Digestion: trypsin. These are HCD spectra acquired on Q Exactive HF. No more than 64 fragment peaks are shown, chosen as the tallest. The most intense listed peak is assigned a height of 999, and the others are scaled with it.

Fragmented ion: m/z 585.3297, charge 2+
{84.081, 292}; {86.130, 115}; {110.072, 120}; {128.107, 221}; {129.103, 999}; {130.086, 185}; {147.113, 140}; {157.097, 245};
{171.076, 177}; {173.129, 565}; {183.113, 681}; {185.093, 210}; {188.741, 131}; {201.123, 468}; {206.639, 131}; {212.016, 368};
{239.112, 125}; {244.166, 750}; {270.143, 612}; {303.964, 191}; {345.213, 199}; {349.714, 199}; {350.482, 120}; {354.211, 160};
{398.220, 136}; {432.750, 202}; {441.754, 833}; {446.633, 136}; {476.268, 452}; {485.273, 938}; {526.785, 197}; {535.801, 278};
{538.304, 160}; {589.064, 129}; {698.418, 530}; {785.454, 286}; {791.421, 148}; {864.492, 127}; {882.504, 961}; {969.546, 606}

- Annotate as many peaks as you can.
  147.113 -> y1 +K | 244.166 -> y2 +P | 345.213 -> y3 +T | 698.418 -> y6 +PQK | 349.714 -> y6++ | 785.454 -> y7 +S | 882.504 -> y8 +P | 441.754 -> y8++ | 969.546 -> y9 +S | 485.273 -> y9++ | 535.801 -> y10++ +T | 201.123 -> b2 +VT | 129.103 -> y1-H2O | 130.086 -> y1-NH3 | 864.492 -> y8-H2O | 432.750 -> y8-H2O++ | 476.268 -> y9-H2O++ | 526.785 -> y10-H2O++ | 183.113 -> b2-H2O | 270.143 -> b3-H2O | 173.129 -> a2 | 157.097 -> int SP-CO | 185.093 -> int SP | 354.211 -> int PQK | 84.081 -> K-NH3 immonium

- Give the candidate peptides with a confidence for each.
  VTSPSPQKTPK, 99%

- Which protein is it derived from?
  Nascent polypeptide-associated complex subunit alpha, muscle-specific form (Naca, P70670), residues 894 to 904.